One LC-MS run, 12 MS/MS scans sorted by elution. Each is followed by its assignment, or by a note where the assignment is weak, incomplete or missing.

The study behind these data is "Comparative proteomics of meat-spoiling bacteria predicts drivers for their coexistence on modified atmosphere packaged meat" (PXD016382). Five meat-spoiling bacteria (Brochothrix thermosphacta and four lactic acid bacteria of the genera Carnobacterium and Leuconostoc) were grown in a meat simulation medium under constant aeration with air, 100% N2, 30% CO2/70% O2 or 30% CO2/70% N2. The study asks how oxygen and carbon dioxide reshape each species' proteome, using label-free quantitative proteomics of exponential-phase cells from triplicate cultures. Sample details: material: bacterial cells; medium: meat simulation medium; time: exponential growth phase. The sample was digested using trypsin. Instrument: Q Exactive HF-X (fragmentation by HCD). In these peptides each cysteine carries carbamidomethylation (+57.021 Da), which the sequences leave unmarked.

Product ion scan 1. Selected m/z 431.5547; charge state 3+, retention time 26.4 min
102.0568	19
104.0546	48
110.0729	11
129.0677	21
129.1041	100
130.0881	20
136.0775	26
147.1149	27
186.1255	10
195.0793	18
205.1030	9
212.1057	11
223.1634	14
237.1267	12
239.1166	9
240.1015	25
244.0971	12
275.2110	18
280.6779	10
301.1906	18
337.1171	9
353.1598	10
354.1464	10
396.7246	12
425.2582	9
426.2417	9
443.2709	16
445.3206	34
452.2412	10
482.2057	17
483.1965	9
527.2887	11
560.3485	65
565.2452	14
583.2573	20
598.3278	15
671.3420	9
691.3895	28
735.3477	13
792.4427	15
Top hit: QQNETMDGLKK selected as M+1
Chance of being right: 0.99
Not ruled out: none close
Ion assignments: 147.1149 y1, 275.2110 y2, 445.3206 y4, 223.1634 y4++, 560.3485 y5, 280.6779 y5++, 691.3895 y6, 792.4427 y7, 396.7246 y7++, 129.1041 y1-H2O, 130.0881 y1-NH3, 452.2412 y8-H2O++, 239.1166 b2-H2O, 240.1015 b2-NH3, 353.1598 b3-H2O, 354.1464 b3-NH3, 482.2057 b4-H2O, 583.2573 b5-H2O, 244.0971 NE internal, 102.0568 Imm-E, 104.0546 Imm-M

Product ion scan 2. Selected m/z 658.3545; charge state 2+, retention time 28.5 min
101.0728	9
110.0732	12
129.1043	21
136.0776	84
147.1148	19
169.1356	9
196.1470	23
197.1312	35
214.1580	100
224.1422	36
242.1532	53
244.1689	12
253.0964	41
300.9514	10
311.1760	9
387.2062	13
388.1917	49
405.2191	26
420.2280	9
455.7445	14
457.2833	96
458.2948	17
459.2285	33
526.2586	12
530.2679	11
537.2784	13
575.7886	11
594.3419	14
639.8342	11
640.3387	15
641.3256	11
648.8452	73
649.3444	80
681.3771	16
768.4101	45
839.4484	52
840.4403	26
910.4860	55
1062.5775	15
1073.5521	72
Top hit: QLYAASSHPNVK selected as M+1
Chance of being right: 0.99
Not ruled out: none close
Ion assignments: 147.1148 y1, 457.2833 y4, 594.3419 y5, 681.3771 y6, 768.4101 y7, 839.4484 y8, 420.2280 y8++, 910.4860 y9, 455.7445 y9++, 1073.5521 y10, 537.2784 y10++, 242.1532 b2, 405.2191 b3, 129.1043 y1-H2O, 224.1422 b2-H2O, 387.2062 b3-H2O, 388.1917 b3-NH3, 459.2285 b4-NH3, 530.2679 b5-NH3, 526.2586 b10-H2O++, 575.7886 b11-H2O++, 101.0728 a1, 214.1580 a2, 648.8452 precursor-H2O++, 649.3444 precursor-NH3++, 311.1760 PNV internal, 110.0732 Imm-H, 136.0776 Imm-Y

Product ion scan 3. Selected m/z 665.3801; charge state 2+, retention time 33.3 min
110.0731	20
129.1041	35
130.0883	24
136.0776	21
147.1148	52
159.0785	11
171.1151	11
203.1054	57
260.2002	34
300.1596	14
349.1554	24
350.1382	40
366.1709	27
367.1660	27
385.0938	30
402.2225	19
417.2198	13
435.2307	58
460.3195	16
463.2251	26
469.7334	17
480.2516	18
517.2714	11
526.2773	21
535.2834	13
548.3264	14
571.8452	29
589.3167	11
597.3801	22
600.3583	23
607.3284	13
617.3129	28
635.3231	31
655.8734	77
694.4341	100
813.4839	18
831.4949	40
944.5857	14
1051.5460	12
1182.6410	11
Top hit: EGPTLHPHSLIK selected as M+1
Chance of being right: 0.99
Not ruled out: none close
Ion assignments: 147.1148 y1, 260.2002 y2, 460.3195 y4, 597.3801 y5, 694.4341 y6, 831.4949 y7, 944.5857 y8, 571.8452 y10++, 600.3583 y11++, 635.3231 b6, 535.2834 b10++, 1182.6410 b11, 129.1041 y1-H2O, 130.0883 y1-NH3, 813.4839 y7-H2O, 367.1660 b4-H2O, 480.2516 b5-H2O, 617.3129 b6-H2O, 469.7334 b9-H2O++, 1051.5460 b10-H2O, 526.2773 b10-H2O++, 159.0785 a2, 607.3284 a6, 655.8734 precursor-H2O++, 548.3264 PHSLI internal, 110.0731 Imm-H

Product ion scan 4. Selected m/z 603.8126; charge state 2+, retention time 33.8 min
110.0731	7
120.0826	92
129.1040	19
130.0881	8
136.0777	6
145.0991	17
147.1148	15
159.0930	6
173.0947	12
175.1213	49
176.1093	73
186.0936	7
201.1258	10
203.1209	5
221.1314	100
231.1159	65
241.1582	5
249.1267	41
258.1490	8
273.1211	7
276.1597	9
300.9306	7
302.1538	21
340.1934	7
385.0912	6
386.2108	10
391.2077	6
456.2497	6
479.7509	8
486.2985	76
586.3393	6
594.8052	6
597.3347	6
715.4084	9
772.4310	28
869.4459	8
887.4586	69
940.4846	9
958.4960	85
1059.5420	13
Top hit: FTAN(deam)GTQPLEK
Chance of being right: 0.99
Not ruled out: none close
Ion assignments: 147.1148 y1, 276.1597 y2, 486.2985 y4, 715.4084 y6, 772.4310 y7, 887.4586 y8, 958.4960 y9, 479.7509 y9++, 1059.5420 y10, 249.1267 b2, 129.1040 y1-H2O, 130.0881 y1-NH3, 258.1490 y2-H2O, 597.3347 y5-NH3, 869.4459 y8-H2O, 940.4846 y9-H2O, 231.1159 b2-H2O, 302.1538 b3-H2O, 221.1314 a2, 594.8052 precursor-H2O++, 145.0991 TA-CO internal, 173.0947 TA internal, 340.1934 PLE internal, 120.0826 Imm-F

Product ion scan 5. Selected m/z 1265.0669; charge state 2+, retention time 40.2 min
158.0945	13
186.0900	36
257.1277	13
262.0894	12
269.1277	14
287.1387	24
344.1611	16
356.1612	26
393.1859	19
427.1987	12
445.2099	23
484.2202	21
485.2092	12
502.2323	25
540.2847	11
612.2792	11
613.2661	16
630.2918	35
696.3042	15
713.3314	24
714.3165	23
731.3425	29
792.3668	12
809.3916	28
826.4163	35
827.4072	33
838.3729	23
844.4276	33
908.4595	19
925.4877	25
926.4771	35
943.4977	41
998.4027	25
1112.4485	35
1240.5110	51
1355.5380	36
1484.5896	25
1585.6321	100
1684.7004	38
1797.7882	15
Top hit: NATSQQTLVTEDGANCKDDSCTI selected as M+1
Chance of being right: 0.99
Not ruled out: none close
Ion assignments: 393.1859 y3, 838.3729 y7, 998.4027 y8, 1112.4485 y9, 1240.5110 y11, 1355.5380 y12, 1484.5896 y13, 1585.6321 y14, 1684.7004 y15, 1797.7882 y16, 186.0900 b2, 287.1387 b3, 502.2323 b5, 630.2918 b6, 731.3425 b7, 844.4276 b8, 943.4977 b9, 269.1277 b3-H2O, 356.1612 b4-H2O, 484.2202 b5-H2O, 485.2092 b5-NH3, 612.2792 b6-H2O, 613.2661 b6-NH3, 713.3314 b7-H2O, 714.3165 b7-NH3, 826.4163 b8-H2O, 827.4072 b8-NH3, 925.4877 b9-H2O, 926.4771 b9-NH3, 158.0945 a2, 257.1277 QQ internal, 262.0894 CT internal, 344.1611 SQQ internal, 445.2099 TSQQ internal

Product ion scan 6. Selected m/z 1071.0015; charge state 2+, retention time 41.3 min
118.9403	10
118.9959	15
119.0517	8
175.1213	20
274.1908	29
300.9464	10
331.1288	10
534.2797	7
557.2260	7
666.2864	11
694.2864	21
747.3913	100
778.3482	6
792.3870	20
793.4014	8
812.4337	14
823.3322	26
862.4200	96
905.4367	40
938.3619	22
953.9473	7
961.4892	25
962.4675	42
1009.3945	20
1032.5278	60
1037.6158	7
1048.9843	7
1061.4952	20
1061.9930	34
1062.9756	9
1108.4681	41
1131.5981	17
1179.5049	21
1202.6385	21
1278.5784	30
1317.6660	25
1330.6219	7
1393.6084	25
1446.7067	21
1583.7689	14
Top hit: TDNPEHEDAVAVN(deam)GGVMEVR selected as M+1
Chance of being right: 0.90
Not ruled out: none close
Ion assignments: 175.1213 y1, 274.1908 y2, 534.2797 y4, 747.3913 y7, 862.4200 y8, 961.4892 y9, 1032.5278 y10, 1131.5981 y11, 1202.6385 y12, 1317.6660 y13, 1446.7067 y14, 1583.7689 y15, 792.3870 y15++, 905.4367 y17++, 962.4675 y18++, 331.1288 b3, 557.2260 b5, 694.2864 b6, 823.3322 b7, 938.3619 b8, 1009.3945 b9, 1108.4681 b10, 1179.5049 b11, 1278.5784 b12, 1393.6084 b13, 953.9473 y18-NH3++, 1061.4952 precursor-H2O++, 1061.9930 precursor-NH3++

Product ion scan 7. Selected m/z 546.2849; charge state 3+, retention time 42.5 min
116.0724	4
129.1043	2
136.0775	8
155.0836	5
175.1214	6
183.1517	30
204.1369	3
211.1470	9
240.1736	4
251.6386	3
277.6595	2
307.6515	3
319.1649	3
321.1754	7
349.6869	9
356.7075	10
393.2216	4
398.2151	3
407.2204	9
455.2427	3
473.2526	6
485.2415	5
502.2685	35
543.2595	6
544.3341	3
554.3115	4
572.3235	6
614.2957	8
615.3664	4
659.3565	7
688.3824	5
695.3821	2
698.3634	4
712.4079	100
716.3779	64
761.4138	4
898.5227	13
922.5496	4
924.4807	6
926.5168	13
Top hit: KN(deam)GQNAVYTIDIDGK
Chance of being right: 0.70
Not ruled out: KNGQN(deam)AVYTIDIDGK (confidence 0.10)
The site of the modification is ambiguous.
Ion assignments for the first candidate: 204.1369 y2, 319.1649 y3, 761.4138 y7, 924.4807 y8, 543.2595 b5, 614.2957 b6, 307.6515 b6++, 129.1043 y1-H2O, 136.0775 Imm-Y

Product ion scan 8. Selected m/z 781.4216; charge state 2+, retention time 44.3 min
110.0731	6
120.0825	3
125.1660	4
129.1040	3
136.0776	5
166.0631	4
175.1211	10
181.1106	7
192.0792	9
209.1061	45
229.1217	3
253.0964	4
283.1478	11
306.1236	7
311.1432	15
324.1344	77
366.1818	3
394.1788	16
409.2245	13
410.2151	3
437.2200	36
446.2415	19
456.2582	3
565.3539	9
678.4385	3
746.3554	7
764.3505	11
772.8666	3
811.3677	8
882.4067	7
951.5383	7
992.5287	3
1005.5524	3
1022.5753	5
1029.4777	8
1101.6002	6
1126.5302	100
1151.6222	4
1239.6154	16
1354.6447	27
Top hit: YFVEAGTDIPAHIK selected as M+1
Chance of being right: 0.90
Not ruled out: none close
Ion assignments: 565.3539 y5, 678.4385 y6, 951.5383 y9, 1022.5753 y10, 1151.6222 y11, 311.1432 b2, 410.2151 b3, 129.1040 y1-H2O, 1005.5524 y10-NH3, 283.1478 a2, 110.0731 Imm-H, 120.0825 Imm-F, 136.0776 Imm-Y

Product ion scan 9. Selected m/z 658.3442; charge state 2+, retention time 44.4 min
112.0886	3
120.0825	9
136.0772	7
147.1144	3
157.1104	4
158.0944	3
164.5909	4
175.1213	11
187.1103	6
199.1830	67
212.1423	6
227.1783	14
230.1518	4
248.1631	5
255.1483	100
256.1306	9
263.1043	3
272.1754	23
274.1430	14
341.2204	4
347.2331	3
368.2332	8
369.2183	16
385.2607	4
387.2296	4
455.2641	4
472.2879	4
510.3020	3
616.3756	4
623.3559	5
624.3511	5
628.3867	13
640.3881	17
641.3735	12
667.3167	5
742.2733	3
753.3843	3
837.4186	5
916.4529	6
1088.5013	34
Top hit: LIGDYENYVTK selected as M+1
Chance of being right: 0.99
Not ruled out: none close
Ion assignments: 147.1144 y1, 248.1631 y2, 347.2331 y3, 510.3020 y4, 753.3843 y6, 916.4529 y7, 1088.5013 y9, 227.1783 b2, 230.1518 y2-H2O, 199.1830 a2, 136.0772 Imm-Y

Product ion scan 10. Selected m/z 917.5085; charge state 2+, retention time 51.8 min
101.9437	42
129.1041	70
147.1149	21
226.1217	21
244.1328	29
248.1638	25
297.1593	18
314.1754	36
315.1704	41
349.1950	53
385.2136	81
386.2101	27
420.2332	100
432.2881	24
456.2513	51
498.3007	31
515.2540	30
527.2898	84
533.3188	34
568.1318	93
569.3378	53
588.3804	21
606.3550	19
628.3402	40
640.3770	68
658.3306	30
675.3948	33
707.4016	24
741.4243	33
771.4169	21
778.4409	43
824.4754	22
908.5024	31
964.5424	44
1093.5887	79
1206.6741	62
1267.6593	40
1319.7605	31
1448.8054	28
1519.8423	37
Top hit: AN(deam)KAELIESVATSTGLTK
Chance of being right: 0.98
Not ruled out: none close
Ion assignments: 147.1149 y1, 248.1638 y2, 606.3550 y6, 707.4016 y7, 778.4409 y8, 964.5424 y10, 1093.5887 y11, 1206.6741 y12, 1319.7605 y13, 1448.8054 y14, 1519.8423 y15, 824.4754 y16++, 315.1704 b3, 386.2101 b4, 515.2540 b5, 628.3402 b6, 741.4243 b7, 129.1041 y1-H2O, 297.1593 b3-H2O, 908.5024 precursor-H2O++, 244.1328 N(deam)K internal, 314.1754 AEL internal

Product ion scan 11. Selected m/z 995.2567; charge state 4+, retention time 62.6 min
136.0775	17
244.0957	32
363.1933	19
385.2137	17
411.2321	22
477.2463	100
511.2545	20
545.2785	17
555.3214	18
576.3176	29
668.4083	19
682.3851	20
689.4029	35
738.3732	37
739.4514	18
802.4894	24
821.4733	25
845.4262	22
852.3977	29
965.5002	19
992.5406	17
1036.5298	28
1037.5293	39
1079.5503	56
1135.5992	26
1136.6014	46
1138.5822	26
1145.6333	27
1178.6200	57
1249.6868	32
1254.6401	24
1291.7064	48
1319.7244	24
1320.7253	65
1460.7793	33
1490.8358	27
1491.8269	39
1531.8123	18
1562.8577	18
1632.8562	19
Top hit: LANTYPNADLILSHWGTVDAPQMNVFN(deam)GNPADLLHR selected as M+2
Chance of being right: 0.25
Not ruled out: none close
Ion assignments: 821.4733 y7, 992.5406 y9, 1254.6401 y11, 1138.5822 y31+++, 845.4262 b8, 545.2785 b5-H2O, 136.0775 Imm-Y

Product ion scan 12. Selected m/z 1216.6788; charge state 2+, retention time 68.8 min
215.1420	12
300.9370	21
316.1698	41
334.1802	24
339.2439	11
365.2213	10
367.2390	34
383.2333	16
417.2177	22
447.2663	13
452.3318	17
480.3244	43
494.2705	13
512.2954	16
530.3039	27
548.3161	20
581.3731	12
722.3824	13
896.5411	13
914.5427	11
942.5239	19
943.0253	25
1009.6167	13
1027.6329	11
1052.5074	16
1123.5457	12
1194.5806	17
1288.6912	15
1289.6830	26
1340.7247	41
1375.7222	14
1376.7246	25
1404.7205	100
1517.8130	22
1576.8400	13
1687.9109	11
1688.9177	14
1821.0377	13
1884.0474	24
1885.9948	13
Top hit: FSVLTPVGLLPIAASGADIDSLM(ox)K selected as M+1
Chance of being right: 0.90
Not ruled out: none close
Ion assignments: 494.2705 y4, 722.3824 y6, 1052.5074 y10, 1123.5457 y11, 1194.5806 y12, 1404.7205 y14, 1517.8130 y15, 1687.9109 y17, 1884.0474 y19, 942.5239 y19++, 334.1802 b3, 447.2663 b4, 548.3161 b5, 914.5427 b9, 1027.6329 b10, 1340.7247 y14-CH4SO, 316.1698 b3-H2O, 530.3039 b5-H2O, 896.5411 b9-H2O, 1009.6167 b10-H2O, 215.1420 LT internal, 367.2390 PVGL internal, 480.3244 PVGLL internal, 943.0253 y19++ M+1, 1688.9177 y17 M+1